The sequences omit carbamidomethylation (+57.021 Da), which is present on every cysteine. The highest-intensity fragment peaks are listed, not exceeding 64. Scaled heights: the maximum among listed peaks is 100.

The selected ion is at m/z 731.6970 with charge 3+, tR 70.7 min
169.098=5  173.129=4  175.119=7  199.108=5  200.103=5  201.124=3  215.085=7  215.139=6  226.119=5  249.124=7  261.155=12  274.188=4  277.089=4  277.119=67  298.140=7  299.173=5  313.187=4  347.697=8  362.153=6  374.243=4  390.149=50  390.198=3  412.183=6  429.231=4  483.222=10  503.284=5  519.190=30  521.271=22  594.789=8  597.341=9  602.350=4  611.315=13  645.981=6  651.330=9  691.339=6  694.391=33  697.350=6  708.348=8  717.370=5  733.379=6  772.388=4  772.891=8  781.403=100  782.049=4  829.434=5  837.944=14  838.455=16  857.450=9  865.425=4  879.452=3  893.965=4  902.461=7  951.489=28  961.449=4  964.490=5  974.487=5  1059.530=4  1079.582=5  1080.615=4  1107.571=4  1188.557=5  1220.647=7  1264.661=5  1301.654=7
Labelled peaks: none
What it could be: no confident match

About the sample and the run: Biological source: Mus musculus. Sample details: material: brain tryptic digest; dose: 100 ng peptide injected. Digested with trypsin. Acquired on Q Exactive with HCD.